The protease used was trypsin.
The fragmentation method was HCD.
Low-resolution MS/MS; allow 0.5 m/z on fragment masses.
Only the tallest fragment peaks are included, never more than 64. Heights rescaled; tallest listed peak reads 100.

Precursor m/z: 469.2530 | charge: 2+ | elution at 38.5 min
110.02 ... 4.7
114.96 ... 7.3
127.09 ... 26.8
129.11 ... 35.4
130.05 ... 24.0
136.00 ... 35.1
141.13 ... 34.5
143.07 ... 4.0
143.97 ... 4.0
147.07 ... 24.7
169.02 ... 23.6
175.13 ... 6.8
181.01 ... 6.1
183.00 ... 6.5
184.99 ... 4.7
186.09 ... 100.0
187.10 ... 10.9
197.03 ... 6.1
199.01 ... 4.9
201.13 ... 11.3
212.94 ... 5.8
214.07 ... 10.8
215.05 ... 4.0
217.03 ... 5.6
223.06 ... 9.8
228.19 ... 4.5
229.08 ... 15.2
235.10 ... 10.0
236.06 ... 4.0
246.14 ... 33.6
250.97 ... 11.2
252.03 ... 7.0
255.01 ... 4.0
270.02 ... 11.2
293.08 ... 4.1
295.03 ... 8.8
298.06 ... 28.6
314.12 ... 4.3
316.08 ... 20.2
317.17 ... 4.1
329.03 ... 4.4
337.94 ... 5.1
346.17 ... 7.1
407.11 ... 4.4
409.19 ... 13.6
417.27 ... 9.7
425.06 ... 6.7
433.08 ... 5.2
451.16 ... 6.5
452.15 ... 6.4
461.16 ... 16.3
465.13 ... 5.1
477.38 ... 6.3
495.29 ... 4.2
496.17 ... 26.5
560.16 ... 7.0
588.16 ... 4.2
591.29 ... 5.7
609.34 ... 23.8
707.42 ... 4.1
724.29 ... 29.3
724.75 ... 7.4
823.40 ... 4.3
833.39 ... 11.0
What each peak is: 147.07 -> y1; 246.14 -> y2; 409.19 -> y3; 496.17 -> y4; 609.34 -> y5; 724.29 -> y6; 823.40 -> y7; 214.07 -> b2; 329.03 -> b3; 129.11 -> y1-H2O; 228.19 -> y2-H2O; 229.08 -> y2-NH3; 591.29 -> y5-H2O; 197.03 -> b2-NH3; 425.06 -> b4-NH3; 186.09 -> a2; 461.16 -> parent-NH3++; 136.00 -> imm Y
Matches:
1. NVDLSYVK	secure, 99%
Modifications: none
Calculated mass: 936.4916 Da
Precursor mass error: -0.2 ppm
Share of listed intensity explained: 49%
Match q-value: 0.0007
Specificity: one end was not made by the enzyme
Order taken from the database: none